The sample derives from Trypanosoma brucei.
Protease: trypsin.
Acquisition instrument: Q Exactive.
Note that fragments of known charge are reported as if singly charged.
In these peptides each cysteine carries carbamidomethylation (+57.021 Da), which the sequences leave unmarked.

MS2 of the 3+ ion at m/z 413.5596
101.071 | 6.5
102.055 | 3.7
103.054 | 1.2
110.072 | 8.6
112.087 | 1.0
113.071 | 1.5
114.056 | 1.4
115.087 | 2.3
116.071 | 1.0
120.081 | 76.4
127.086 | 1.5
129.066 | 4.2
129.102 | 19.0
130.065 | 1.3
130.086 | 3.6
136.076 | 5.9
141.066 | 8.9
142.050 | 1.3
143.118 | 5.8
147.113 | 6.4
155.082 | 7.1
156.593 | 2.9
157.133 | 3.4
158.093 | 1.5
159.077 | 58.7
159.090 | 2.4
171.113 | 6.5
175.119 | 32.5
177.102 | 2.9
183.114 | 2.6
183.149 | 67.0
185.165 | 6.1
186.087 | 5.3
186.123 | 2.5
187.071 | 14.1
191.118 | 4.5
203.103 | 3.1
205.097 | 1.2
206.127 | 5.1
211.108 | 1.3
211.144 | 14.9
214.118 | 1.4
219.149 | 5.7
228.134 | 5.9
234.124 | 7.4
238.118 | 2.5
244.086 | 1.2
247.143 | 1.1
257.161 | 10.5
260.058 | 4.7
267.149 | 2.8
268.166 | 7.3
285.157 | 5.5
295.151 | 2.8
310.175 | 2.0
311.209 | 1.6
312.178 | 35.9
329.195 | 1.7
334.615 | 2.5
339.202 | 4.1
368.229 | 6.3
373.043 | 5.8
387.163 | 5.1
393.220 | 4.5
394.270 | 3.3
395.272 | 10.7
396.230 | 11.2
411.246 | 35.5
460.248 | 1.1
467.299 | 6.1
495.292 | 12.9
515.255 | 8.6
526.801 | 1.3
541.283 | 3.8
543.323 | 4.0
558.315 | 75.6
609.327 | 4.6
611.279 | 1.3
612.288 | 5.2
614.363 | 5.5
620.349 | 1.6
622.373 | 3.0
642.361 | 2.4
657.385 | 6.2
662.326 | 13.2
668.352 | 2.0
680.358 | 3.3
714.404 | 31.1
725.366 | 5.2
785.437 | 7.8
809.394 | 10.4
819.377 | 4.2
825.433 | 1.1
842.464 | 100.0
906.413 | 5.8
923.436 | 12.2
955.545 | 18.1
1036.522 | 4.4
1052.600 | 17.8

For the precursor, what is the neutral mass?
The neutral mass is 1237.657 Da, from (m/z − 1.00728) × 3.

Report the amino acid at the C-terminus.
Arginine, symbol R.

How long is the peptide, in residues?
Its length is 12 residues.

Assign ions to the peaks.
175.119 = y1 +R, 312.178 = y2 +H, 156.593 = y2^2+, 411.246 = y3 +V, 206.127 = y3^2+, 558.315 = y4 +F, 657.385 = y5 +V, 329.195 = y5^2+, 714.404 = y6 +G, 785.437 = y7 +A, 842.464 = y8 +G, 955.545 = y9 +I, 1052.600 = y10 +P, 526.801 = y10^2+, 187.071 = b2 +DA, 158.093 = y1-NH3, 295.151 = y2-NH3, 541.283 = y4-NH3, 825.433 = y8-NH3, 159.077 = a2, 101.071 = internal-GA-CO, 129.066 = internal-GA, 143.118 = internal-IG-CO, 171.113 = internal-IG, 183.149 = internal-PI-CO, 186.087 = internal-GAG, 211.144 = internal-PI, 219.149 = internal-VF-CO, 228.134 = internal-AGV, 247.143 = internal-VF, 268.166 = internal-PIG, 285.157 = internal-GAGV, 339.202 = internal-APIG, 495.292 = internal-PIGAGV, 110.072 = H immonium, 112.087 = R-NH3 immonium, 120.081 = F immonium

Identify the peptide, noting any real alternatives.
DAPIGAGVFVHR
ID confidence: very high

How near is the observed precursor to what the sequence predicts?
The mass error is +0.2 ppm, as the calculated m/z is 413.5595.

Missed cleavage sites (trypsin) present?
Missed sites: 0.